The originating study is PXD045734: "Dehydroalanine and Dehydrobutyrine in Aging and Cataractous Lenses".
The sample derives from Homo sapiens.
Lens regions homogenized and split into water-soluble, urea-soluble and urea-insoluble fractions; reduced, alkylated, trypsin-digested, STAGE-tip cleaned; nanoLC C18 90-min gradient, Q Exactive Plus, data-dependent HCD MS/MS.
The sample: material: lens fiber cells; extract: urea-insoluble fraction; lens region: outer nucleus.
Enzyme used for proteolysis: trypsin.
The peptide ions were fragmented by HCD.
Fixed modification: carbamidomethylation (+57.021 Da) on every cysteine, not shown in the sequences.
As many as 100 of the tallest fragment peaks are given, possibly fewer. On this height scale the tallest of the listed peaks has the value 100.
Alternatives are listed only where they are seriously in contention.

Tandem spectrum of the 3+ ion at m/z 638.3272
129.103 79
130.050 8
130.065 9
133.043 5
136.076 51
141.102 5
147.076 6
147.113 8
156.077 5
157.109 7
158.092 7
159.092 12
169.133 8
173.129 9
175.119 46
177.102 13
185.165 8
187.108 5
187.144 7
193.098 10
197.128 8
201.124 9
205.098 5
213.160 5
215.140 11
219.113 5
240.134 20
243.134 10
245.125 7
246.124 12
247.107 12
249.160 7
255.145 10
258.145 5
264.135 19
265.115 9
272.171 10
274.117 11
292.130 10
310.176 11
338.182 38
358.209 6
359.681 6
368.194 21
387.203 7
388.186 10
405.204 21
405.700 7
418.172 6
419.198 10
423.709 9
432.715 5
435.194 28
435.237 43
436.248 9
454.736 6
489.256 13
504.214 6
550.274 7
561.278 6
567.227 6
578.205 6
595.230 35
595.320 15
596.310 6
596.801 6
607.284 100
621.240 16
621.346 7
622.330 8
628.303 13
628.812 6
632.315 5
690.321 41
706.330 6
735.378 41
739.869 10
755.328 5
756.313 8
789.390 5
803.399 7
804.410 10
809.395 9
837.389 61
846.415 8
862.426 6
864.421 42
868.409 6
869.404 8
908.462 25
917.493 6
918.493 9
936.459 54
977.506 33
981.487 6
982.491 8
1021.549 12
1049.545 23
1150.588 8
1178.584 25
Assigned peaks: {"175.12": "y1 +R", "272.17": "y2 +P", "435.24": "y3 +Y", "607.28": "y5 +GD", "735.38": "y6 +K", "368.19": "y6²⁺", "864.42": "y7 +E", "432.72": "y7²⁺", "977.51": "y8 +L", "489.26": "y8²⁺", "219.11": "b2 +AF", "561.28": "b5 +RGE", "690.32": "b6 +Q(deam)", "837.39": "b7 +F", "419.20": "b7²⁺", "936.46": "b8 +V", "1049.55": "b9 +L", "1178.58": "b10 +E", "739.87": "b13²⁺ +KGD", "157.11": "y1-H2O", "158.09": "y1-NH3", "255.15": "y2-NH3", "359.68": "y6-NH3²⁺", "846.42": "y7-H2O", "423.71": "y7-H2O²⁺", "809.40": "a7", "908.46": "a8", "1021.55": "a9", "1150.59": "a10", "632.32": "prec-H2O³⁺", "185.17": "internal-VL-CO", "213.16": "internal-VL", "215.14": "internal-LE-CO", "240.13": "internal-EK-H2O", "243.13": "internal-LE", "258.15": "internal-EK", "136.08": "imm Y"}
Best hit: AFRGEQ(deam)FVLEKGDYPR
Probability correct: 99%
Molecular formula: C87H129N23O26
Error: +6.2 ppm
Cleavages seen: 11 of 15
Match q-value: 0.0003
Taxon: Homo sapiens
Order taken from the database: A1-F2, R3-E5, G12-D13